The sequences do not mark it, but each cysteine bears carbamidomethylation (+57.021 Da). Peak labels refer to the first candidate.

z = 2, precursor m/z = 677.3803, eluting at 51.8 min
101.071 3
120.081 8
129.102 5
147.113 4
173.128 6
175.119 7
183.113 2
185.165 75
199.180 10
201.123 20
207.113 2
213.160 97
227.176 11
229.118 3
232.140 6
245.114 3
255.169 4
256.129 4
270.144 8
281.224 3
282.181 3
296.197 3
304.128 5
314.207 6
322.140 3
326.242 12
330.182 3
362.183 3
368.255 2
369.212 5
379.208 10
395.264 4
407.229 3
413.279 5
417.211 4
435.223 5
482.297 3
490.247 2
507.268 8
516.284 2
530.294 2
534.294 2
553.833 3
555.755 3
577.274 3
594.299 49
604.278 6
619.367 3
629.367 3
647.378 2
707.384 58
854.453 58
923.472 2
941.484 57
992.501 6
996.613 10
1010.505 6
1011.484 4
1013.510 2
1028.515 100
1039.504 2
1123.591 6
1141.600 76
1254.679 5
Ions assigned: [(175.119, "y1 +R"), (232.140, "y2 +G"), (379.208, "y3 +F"), (507.268, "y4 +Q"), (594.299, "y5 +S"), (707.384, "y6 +L"), (854.453, "y7 +F"), (941.484, "y8 +S"), (1028.515, "y9 +S"), (1141.600, "y10 +L"), (1254.679, "y11 +L"), (213.160, "b2 +VL"), (326.242, "b3 +L"), (413.279, "b4 +S"), (647.378, "b6 +SF"), (362.183, "y3-NH3"), (577.274, "y5-NH3"), (923.472, "y8-H2O"), (1010.505, "y9-H2O"), (1011.484, "y9-NH3"), (1123.591, "y10-H2O"), (395.264, "b4-H2O"), (482.297, "b5-H2O"), (629.367, "b6-H2O"), (185.165, "a2"), (173.128, "internal LS-CO"), (183.113, "internal LS-H2O"), (199.180, "internal LL-CO"), (201.123, "internal LS"), (227.176, "internal LL"), (296.197, "internal LLS-H2O"), (304.128, "internal SSF-H2O"), (314.207, "internal LLS"), (322.140, "internal SSF"), (435.223, "internal LSSF"), (101.071, "imm Q"), (120.081, "imm F")]
First choice: VLLSSFLSQFGR
Certainty: near certain, 99%
Runners-up: none close
Modified residues: none | Backbone bonds with an ion: 11 of 11

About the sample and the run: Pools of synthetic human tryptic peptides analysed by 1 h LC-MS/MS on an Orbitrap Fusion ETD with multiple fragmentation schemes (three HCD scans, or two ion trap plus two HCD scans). Recorded for this sample: run type: standard. The method of fragmentation was HCD. Material: synthetic peptides.